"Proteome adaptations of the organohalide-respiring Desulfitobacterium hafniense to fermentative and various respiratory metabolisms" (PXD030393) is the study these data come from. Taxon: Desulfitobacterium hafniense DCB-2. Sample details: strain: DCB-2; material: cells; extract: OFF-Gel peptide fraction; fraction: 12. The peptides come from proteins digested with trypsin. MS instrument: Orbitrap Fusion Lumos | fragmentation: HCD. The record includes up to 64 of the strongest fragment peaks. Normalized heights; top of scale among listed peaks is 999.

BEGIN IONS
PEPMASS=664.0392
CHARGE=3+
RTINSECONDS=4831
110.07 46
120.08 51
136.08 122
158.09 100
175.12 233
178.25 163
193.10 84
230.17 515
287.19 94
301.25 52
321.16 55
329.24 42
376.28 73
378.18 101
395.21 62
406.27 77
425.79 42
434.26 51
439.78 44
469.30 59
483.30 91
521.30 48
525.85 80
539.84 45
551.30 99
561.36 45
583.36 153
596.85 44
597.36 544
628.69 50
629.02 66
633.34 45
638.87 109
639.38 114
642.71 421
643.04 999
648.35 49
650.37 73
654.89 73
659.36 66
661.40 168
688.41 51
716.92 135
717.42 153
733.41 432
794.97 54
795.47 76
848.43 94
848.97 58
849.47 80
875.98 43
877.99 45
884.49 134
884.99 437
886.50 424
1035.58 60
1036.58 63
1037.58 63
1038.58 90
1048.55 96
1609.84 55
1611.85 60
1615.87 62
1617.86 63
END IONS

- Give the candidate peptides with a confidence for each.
  [TMT6plex]-GFSK[TMT6plex]SLDM[Oxidation]VGVGYR
Confidence in the match: very strong, 99%

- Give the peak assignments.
  120.08 (immonium F), 136.08 (immonium Y), 158.09 (y1-NH3), 175.12 (y1), 230.17 (tag ion), 287.19 (b1), 321.16 (y2-NH3), 378.18 (y3-NH3), 395.21 (y3), 406.27 (a2), 434.26 (b2), 439.78 (b4++), 483.30 (b5++), 521.30 (b3), 539.84 (b6++), 551.30 (y5), 597.36 (b7++), 633.34 (y6-NH3), 642.71 (p-CH4SO+++), 650.37 (y6), 733.41 (y7-CH4SO), 848.43 (y8-CH4SO), 1048.55 (y10-CH4SO)

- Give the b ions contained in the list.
  b1, b2, b3, b4, b5, b6 and b7.

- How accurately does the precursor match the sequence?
  The calculated m/z is 664.0326, so the error is +10.0 ppm.